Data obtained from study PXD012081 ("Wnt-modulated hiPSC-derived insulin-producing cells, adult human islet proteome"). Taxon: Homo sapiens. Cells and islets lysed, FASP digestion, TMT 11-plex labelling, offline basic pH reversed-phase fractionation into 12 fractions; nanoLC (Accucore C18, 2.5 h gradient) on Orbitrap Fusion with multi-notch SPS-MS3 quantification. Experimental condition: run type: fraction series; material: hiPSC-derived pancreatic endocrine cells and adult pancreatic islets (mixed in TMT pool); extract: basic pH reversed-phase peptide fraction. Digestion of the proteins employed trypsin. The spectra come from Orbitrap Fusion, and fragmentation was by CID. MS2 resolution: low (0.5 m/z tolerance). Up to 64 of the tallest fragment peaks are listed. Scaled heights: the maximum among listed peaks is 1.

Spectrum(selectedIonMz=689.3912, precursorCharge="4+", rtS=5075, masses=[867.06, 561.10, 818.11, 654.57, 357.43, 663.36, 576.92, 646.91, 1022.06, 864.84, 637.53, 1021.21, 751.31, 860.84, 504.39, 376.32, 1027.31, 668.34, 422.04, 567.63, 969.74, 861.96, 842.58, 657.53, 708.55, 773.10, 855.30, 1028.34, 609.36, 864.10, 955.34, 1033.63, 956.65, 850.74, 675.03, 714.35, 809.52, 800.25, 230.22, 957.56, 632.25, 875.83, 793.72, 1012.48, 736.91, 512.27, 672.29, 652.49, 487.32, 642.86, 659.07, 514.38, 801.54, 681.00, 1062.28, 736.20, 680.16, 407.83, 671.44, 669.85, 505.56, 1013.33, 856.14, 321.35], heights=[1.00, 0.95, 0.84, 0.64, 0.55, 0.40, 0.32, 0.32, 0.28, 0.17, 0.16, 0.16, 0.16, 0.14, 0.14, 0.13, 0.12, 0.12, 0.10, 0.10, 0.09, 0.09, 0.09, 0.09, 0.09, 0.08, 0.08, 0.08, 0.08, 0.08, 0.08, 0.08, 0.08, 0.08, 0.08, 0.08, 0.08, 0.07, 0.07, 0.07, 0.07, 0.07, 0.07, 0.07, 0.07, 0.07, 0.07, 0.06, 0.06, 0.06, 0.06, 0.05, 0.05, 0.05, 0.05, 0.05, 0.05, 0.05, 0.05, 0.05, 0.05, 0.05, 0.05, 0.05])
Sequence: [TMT6plex]-VRIDEYDYSK[TMT6plex]PIQGQQK[TMT6plex], probability 99%
Modifications: a TMT 6/10/11-plex tag on the N-terminus, a TMT 6/10/11-plex tag on K10 and a TMT 6/10/11-plex tag on K17; Calculated monoisotopic mass: 2753.5321 Da; Mass error: +1.3 ppm; Explained intensity: 45%; Bond coverage: 11 of 16; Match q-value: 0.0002; From protein: Succinate dehydrogenase [ubiquinone] flavoprotein subunit, mitochondrial (SDHA, P31040); Protein positions: 599-615; Stretches of unproven order: V1-D4, Y8-K10
Fragment annotation:
- b_4²⁺, 357.43
- y_1, 376.32
- b_5²⁺, 422.04
- y_2-NH3, 487.32
- y_2, 504.39
- y_2 M+1, 505.56
- y_7²⁺, 514.38
- b_7²⁺, 561.10
- b_10³⁺, 576.92
- b_11³⁺, 609.36
- b_12³⁺, 646.91
- y_4-H2O, 671.44
- b_14³⁺, 708.55
- b_15³⁺, 751.31
- y_10²⁺, 818.11
- b_5, 842.58
- b_10²⁺, 864.84
- y_11²⁺, 875.83
- b_12²⁺, 969.74
- b_13²⁺, 1033.63
- b_14²⁺, 1062.28